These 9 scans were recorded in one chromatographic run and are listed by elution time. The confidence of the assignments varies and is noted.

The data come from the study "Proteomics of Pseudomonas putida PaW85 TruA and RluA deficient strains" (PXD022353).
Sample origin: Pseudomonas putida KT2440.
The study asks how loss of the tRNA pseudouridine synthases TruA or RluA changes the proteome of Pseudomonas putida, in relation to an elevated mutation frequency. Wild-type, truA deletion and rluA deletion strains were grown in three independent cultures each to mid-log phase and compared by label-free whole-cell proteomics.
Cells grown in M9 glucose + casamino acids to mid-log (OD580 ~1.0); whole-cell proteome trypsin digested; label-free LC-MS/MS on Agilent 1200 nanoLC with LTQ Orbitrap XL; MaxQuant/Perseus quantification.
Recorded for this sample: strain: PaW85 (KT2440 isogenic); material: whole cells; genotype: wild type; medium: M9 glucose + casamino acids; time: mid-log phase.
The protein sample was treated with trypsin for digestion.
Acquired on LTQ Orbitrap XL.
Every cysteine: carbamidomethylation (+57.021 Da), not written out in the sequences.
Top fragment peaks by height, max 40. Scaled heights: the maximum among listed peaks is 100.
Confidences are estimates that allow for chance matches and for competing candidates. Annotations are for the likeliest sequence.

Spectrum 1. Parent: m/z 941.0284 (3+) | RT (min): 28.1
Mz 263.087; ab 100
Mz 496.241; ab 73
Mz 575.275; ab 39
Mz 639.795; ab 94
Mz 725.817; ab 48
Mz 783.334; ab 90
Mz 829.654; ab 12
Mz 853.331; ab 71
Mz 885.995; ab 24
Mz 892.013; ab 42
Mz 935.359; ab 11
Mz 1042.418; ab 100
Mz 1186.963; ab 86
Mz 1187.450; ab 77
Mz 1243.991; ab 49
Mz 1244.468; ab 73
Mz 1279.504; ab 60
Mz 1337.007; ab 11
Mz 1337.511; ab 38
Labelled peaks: y2 +DE = 263.087, b8++ = 496.241, b10++ +SA = 575.275, b11++ +E = 639.795, b13++ +GD = 725.817, b14++ +D = 783.334, b19++ = 1042.418, b22++ +SSD = 1186.963, b23++ +N = 1243.991, b24++ +A = 1279.504, b25++ +D = 1337.007, b25++ isotope = 1337.511
Proposed sequence: RERPEHADSAEGDDSNDSDSSDNADE isolated at M+1 [high, 85%]
Chemical formula: C105H158N36O56 | Explained intensity: 72% | Bonds covered: 10 of 25 | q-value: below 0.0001

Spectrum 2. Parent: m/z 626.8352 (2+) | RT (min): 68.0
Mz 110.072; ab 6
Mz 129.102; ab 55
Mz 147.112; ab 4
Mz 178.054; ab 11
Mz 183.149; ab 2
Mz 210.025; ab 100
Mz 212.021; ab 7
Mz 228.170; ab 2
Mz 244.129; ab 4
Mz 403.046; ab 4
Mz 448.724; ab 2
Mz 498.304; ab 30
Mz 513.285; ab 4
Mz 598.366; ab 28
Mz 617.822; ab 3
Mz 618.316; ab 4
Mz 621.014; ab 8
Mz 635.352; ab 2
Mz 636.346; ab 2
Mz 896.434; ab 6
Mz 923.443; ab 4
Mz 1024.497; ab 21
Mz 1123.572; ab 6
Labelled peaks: y1 +K = 147.112, y8 = 923.443, y9 +T = 1024.497, y10 +V = 1123.572, b2 +KV = 228.170, y1-H2O = 129.102, p-NH3++ = 617.822
Proposed sequence: KVTGFSNIEEK isolated at M+1 [high, 90%]
Chemical formula: C55H90N14O19 | Explained intensity: 30% | Bonds covered: 4 of 10 | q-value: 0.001

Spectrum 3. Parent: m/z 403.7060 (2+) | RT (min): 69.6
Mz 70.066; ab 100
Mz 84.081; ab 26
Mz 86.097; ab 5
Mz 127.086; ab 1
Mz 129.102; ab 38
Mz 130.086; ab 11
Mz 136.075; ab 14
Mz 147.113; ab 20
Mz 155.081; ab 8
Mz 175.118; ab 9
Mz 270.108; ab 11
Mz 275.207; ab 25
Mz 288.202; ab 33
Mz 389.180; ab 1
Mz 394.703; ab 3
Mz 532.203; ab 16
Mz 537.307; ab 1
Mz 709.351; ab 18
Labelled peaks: y1 +K = 147.113, y2 +K = 275.207, y4 +FD = 537.307, y6 +GD = 709.351, b2 +PG = 155.081, b3 +D = 270.108, b5 +FD = 532.203, y1-H2O = 129.102, y1-NH3 = 130.086, a2 = 127.086, p-H2O++ = 394.703, imm(P) = 70.066, imm(K-NH3) = 84.081
Proposed sequence: PGDFDKK [very high, 99%]
Chemical formula: C36H55N9O12 | Explained intensity: 82% | Bonds covered: 5 of 6 | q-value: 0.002 | Peptide ends: one end was not made by the enzyme

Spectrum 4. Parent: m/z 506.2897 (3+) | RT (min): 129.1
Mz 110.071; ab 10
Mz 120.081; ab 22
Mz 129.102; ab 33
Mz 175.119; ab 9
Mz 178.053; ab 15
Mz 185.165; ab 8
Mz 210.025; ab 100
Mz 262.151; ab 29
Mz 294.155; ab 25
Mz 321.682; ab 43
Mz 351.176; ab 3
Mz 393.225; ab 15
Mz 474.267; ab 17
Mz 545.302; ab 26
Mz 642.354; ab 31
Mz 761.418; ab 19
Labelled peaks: y5 = 474.267, y6 +A = 545.302, y7 +P = 642.354, y7++ = 321.682, b7 = 761.418, a2 = 129.102, imm(F) = 120.081
Proposed sequence: GVFKITDLPAGAQAK isolated at M+1 [high, 90%]
Chemical formula: C69H114N18O20 | Explained intensity: 47% | Bonds covered: 4 of 14 | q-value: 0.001

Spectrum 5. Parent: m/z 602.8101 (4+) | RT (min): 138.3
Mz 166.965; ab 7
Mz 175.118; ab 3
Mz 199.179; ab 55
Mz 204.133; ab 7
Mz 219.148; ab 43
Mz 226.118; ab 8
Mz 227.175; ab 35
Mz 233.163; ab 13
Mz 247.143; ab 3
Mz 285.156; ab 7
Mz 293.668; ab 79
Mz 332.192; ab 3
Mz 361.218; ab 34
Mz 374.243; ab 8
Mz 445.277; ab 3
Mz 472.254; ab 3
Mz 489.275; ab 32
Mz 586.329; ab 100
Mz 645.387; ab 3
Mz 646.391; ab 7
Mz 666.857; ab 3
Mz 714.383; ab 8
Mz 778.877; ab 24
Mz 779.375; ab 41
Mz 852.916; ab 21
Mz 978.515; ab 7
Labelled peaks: y1 +R = 175.118, y3 +SV = 361.218, y4 +Q = 489.275, y5 +P = 586.329, y5++ = 293.668, b2 +LL = 227.175, b3 +F = 374.243, b12++ = 666.857, y4-NH3 = 472.254, y5-NH3++ = 285.156, y15-H2O++ = 778.877, y15-NH3++ = 779.375, a2 = 199.179, int PQ = 226.118
Proposed sequence: LLFINTEHHGVALDGSDPQSVR isolated at M+3 [high, 85%]; or LLFIN(+0.98)TEHHGVALDGSDPQSVR isolated at M+2 [very low, 5%]
Either deamidation, or the instrument picked a heavier isotope.
Chemical formula: C105H165N31O34 | Explained intensity: 78% | Bonds covered: 7 of 21 | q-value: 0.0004

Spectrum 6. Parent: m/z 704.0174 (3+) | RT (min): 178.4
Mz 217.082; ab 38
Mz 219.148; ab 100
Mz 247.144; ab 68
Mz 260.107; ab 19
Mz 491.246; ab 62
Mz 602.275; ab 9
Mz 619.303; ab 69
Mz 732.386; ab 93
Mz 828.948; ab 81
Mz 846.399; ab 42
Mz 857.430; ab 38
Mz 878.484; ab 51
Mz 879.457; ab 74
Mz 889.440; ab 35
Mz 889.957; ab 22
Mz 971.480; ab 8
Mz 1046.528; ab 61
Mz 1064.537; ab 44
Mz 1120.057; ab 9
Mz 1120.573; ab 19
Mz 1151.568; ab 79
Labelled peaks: y4 = 491.246, y5 +Q = 619.303, y6 +L = 732.386, y7 +F = 879.457, y9 +GQ = 1064.537, y10 +S = 1151.568, b2 +VF = 247.144, b8 = 846.399, y5-NH3 = 602.275, a2 = 219.148
Proposed sequence: VFAEN(+0.98)GINISGQFLQTNEK [moderate, 65%]; or VFAENGIN(+0.98)ISGQFLQTNEK [very low, 20%]
Same sequence; the site is what is uncertain.

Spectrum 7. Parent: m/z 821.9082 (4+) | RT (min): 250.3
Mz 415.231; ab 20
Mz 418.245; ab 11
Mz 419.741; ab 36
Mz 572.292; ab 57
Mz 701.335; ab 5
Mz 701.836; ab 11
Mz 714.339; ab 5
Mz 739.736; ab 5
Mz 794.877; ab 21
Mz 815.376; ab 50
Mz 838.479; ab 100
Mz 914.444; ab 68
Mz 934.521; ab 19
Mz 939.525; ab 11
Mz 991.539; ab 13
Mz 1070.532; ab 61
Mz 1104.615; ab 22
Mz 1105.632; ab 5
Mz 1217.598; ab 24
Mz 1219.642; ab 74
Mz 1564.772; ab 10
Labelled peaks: y4 = 572.292, y5 +E = 701.335, y6 +N = 815.376, y7 +V = 914.444, y9 +GV = 1070.532, y10 +F = 1217.598, y15++ = 794.877, b9 = 991.539, b10 +L = 1104.615, b11 +D = 1219.642, b14-H2O = 1564.772
Proposed sequence: ALWIAHELGLDFESIDAGGAFGVVNEPHYR isolated at M+1 [high, 90%]
Chemical formula: C151H219N39O44 | Explained intensity: 64% | Bonds covered: 10 of 29 | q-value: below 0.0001

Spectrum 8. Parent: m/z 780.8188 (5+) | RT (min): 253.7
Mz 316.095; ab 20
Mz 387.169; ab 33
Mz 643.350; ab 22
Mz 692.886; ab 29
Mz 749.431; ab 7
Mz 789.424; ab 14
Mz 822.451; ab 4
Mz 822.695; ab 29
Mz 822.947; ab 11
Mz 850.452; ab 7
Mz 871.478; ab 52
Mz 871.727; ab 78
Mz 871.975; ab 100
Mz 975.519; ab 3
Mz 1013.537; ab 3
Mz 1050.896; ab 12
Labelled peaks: y11++ = 643.350, y12++ +V = 692.886, y13++ +L = 749.431, y18-NH3++ = 1013.537, b3-NH3 = 316.095, b15-H2O++ = 871.975
Proposed sequence: QM(+15.99)GVPVHINIEEIRKPELDGMLVAQSVAQQLERR [low, 50%]

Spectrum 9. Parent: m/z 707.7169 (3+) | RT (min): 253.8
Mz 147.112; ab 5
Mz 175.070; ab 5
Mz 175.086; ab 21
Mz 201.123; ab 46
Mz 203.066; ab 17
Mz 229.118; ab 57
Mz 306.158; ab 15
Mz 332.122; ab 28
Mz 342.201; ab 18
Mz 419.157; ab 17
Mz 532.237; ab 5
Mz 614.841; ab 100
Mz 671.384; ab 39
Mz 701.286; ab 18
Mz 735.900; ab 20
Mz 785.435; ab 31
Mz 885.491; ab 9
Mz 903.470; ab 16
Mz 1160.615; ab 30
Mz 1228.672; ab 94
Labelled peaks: y1 +K = 147.112, y11 = 1228.672, y11++ = 614.841, y12++ +L = 671.384, y13++ +E = 735.900, y14++ +V = 785.435, y16++ +SL = 885.491, b2 +DS = 203.066, b3-H2O = 332.122, b4-H2O = 419.157, b5-H2O = 532.237, a2 = 175.070, int SL = 201.123, int VE = 229.118, int LVE = 342.201
Proposed sequence: DSFSLVELPEDGLDKLLTK isolated at M+2 [low, 45%]; or DSFSLVELPEDGLEKLLSK isolated at M+2 [low, 45%]
More than one sequence is compatible with the scan.